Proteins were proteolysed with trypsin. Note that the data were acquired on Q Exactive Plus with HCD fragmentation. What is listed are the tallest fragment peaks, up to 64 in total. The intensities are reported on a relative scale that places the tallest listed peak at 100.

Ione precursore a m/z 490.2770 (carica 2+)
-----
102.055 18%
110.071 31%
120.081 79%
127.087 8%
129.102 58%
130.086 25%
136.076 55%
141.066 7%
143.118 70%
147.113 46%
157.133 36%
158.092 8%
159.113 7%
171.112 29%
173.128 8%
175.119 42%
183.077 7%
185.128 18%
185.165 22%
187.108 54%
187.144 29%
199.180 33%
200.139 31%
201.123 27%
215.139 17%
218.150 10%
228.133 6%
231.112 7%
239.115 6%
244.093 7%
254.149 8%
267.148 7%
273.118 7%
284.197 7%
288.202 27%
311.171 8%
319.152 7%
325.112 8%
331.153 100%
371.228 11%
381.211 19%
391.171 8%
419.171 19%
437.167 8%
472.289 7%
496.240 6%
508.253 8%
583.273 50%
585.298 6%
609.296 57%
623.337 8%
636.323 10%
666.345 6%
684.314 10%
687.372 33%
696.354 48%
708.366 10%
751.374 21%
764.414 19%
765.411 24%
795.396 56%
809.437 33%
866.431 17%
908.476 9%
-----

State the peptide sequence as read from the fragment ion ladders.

A neutral mass of 978.539 Da follows from the precursor at m/z 490.2770 with charge 2+.

y-ion series, C-terminus onward, starting at 19.018 (water plus a proton):
y1 147.113: +128.095 = K
y2 218.150: +71.037 = A
y3 381.211: +163.061 = Y
y4 496.240: +115.029 = D
y5 583.273: +87.033 = S
y6 696.354: +113.081 = L/I
y7 809.437: +113.083 = L/I
MH+ - last y ion: 170.11 = perhaps A + V, or G + L/I (order unknown)

b series, N-terminal end first, starting from the mass of a proton (1.007):
b2 171.112: +170.105 = perhaps A + V, or G + L/I (order unknown)
b3 284.197: +113.085 = L/I

Sequence with mass gaps: [gap 170.105]LLSDYAK. L is written for L/I.

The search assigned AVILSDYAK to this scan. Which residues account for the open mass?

AV accounts for the 170.105 gap (calc. 170.106).
Calculated mass 978.539 Da; observed 978.539 Da.

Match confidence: 0.99
Fragment matches: 147.113 -> y1 | 218.150 -> y2 | 381.211 -> y3 | 496.240 -> y4 | 583.273 -> y5 | 696.354 -> y6 | 809.437 -> y7 | 171.112 -> b2 | 284.197 -> b3 | 129.102 -> y1-H2O | 130.086 -> y1-NH3 | 200.139 -> y2-H2O | 201.123 -> y2-NH3 | 143.118 -> a2 | 437.167 -> internal SDYA | 136.076 -> Imm-Y